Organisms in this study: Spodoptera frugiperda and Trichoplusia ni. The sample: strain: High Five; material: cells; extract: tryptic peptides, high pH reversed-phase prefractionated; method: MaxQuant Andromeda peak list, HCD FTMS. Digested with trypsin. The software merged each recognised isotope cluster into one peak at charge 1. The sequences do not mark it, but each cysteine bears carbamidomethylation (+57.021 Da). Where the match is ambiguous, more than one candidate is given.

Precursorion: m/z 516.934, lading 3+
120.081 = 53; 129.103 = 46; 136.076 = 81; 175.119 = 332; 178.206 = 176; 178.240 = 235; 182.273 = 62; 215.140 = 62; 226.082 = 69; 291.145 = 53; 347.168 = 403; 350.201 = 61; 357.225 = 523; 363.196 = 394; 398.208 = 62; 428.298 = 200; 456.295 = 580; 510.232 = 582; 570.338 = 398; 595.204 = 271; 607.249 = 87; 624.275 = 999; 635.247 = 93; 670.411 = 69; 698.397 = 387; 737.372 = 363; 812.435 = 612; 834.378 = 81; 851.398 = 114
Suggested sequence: RSLVNQNLNYGDR (confidence 0.99)
Modifications: none
Molecular formula: C64H105N23O22
Theoretical neutral mass: 1547.7805 Da
Backbone bonds with an ion: 9 of 12
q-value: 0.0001
From protein: Chromatin target of PRMT1 protein-like (LOC113501907, A0A7E5WEB1)
Protein positions: 38-50
Protein's organism: Trichoplusia ni
Residues whose order the peaks leave open: R1-L3, G11-D12
Ions assigned: 624.275 is y5 | 812.435 is b7 | 510.232 is y4 | 456.295 is b4 | 357.225 is b3 | 347.168 is y3 | 570.338 is b5 | 698.397 is b6 | 175.119 is y1 | 428.298 is a4 | 851.398 is y7 | 607.249 is y5-NH3 | 136.076 is imm. Y | 834.378 is y7-NH3 | 398.208 is b7-NH3²⁺